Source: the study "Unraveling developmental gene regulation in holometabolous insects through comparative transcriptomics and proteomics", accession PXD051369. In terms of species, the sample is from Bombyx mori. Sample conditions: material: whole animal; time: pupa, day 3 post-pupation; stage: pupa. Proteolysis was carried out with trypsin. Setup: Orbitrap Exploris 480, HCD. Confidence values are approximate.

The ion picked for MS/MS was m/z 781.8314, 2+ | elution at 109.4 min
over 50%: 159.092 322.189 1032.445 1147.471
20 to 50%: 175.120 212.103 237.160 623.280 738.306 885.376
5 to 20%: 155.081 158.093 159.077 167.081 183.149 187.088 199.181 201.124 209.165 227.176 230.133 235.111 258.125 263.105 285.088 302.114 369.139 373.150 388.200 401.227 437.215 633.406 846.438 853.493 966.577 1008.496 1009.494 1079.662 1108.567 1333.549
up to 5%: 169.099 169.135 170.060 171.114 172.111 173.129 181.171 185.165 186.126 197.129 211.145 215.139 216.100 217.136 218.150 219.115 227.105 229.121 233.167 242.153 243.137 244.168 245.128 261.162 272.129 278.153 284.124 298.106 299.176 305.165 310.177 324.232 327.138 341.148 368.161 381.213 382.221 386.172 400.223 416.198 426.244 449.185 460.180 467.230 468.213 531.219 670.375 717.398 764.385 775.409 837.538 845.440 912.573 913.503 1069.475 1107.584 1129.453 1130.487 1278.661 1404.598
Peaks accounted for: 158.093 (y1-NH3), 159.077 (b2), 159.092 (imm. W), 175.120 (y1), 212.103 (b3-H2O), 258.125 (internal AW), 263.105 (internal DF), 302.114 (internal WD), 305.165 (y2-NH3), 322.189 (y2), 373.150 (internal AWD), 388.200 (a4), 416.198 (b4), 437.215 (y3), 449.185 (internal WDF), 460.180 (internal SAWD), 531.219 (b5), 623.280 (y5), 738.306 (y6), 885.376 (y7), 1032.445 (y8), 1129.453 (y9-H2O), 1147.471 (y9), 1333.549 (y10), 1404.598 (y11)
ID: ASAWDFFDGEDFR
Match confidence: very high, 99%
Calculated monoisotopic mass: 1561.6474 Da | Error: +0.6 ppm | Measured neutral mass: 1561.648 Da | Peptide ends: one end was not made by the enzyme